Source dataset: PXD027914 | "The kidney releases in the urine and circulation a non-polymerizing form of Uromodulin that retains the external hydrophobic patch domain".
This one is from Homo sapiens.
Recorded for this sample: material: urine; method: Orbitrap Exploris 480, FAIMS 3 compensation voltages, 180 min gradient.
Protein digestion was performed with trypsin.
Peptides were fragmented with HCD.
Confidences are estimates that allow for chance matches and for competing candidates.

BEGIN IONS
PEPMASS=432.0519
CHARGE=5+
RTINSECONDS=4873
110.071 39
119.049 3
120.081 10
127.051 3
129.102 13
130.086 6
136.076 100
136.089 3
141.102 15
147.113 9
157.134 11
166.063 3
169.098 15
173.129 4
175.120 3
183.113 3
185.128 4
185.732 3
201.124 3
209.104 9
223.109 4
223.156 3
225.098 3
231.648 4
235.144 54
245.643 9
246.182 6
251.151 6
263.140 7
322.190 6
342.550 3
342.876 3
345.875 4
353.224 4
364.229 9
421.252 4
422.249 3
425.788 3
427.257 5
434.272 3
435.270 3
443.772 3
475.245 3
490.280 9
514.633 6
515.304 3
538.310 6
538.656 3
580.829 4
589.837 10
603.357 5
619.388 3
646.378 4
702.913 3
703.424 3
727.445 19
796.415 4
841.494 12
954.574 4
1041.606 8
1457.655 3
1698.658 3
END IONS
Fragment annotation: 147.113 -> y1 +K; 246.182 -> y2 +V; 727.445 -> y6; 364.229 -> y6^2; 841.494 -> y7 +N; 421.252 -> y7^2; 954.574 -> y8 +L; 1041.606 -> y9 +S; 589.837 -> y10^2 +H; 646.378 -> y11^2 +I; 702.913 -> y12^2 +L; 514.633 -> y13^3 +H; 538.310 -> y14^3 +A; 263.140 -> b2 +YV; 129.102 -> y1-H2O; 130.086 -> y1-NH3; 580.829 -> y10-H2O^2; 235.144 -> a2; 141.102 -> internal-PA-CO; 157.134 -> internal-AI-CO; 169.098 -> internal-PA; 173.129 -> internal-SL-CO; 183.113 -> internal-SL-H2O; 185.128 -> internal-AI; 201.124 -> internal-SL; 209.104 -> internal-AH; 223.156 -> internal-HL-CO; 225.098 -> internal-HS; 251.151 -> internal-HL; 322.190 -> internal-IAH; 435.270 -> internal-IAHL; 490.280 -> internal-PAIAH; 110.071 -> immonium H; 136.076 -> immonium Y
Potential peptides: {"YVPAIAHLIHSLNPVREVK": 0.99}
Modified residues: none | Elemental formula: C100H162N28O25 | Matched intensity: 80% | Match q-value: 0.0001 | Source protein: Probable serine carboxypeptidase CPVL (CPVL, Q9H3G5) | Protein positions: 209-227 | Stretches of unproven order: Y1-V2, P3-I5, P14-E17